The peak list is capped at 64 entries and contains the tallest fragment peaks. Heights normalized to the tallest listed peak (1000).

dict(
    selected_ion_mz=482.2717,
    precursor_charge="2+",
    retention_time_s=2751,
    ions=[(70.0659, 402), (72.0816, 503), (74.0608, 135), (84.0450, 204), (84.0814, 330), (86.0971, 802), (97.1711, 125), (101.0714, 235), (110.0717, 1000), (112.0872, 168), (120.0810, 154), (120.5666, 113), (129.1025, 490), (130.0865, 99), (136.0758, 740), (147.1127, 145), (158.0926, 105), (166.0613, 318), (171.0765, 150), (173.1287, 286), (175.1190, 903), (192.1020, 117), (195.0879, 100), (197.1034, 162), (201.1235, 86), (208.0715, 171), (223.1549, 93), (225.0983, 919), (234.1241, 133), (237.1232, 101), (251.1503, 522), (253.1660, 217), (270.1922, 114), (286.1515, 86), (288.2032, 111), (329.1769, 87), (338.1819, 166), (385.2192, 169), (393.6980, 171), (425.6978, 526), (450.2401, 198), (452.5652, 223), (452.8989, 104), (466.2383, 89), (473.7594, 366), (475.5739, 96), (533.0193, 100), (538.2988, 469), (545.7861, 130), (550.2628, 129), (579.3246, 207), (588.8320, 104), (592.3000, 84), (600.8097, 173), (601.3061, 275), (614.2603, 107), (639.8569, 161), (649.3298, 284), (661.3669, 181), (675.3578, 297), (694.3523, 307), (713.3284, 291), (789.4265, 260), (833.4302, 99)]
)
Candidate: IRDLYQR
Est. probability: 0.98
PTMs: none | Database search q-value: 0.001 | From protein: Aluminum tubes, isoform G (alt, Q960Y8) | Protein positions: 713-719 | Protein's organism: Drosophila melanogaster | Observed mass: 962.529 Da | Stretches of unproven order: I1-R2
Marked peaks: {"imm. Q-NH3": 84.0450, "imm. L/I": 86.0971, "imm. Q": 101.0714, "imm. R-NH3": 112.0872, "imm. Y": 136.0758, "y1-NH3": 158.0926, "y1": 175.1190, "b2-NH3": 253.1660, "b2": 270.1922, "y2-NH3": 286.1515, "b3": 385.2192, "y3": 466.2383, "p-NH3²⁺": 473.7594, "y4": 579.3246, "b5": 661.3669, "y5": 694.3523, "b6": 789.4265, "y6-NH3": 833.4302}

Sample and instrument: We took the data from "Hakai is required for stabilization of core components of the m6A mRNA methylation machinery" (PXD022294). The sample originates from Drosophila melanogaster. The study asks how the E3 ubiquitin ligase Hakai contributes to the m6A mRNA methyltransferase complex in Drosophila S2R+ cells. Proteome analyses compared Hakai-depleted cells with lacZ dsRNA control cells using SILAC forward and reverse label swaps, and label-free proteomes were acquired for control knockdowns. Recorded for this sample: strain: S2R+; material: cells; genotype: control knockdown (lacZ dsRNA). Digest: trypsin. Setup: Q Exactive Plus, HCD.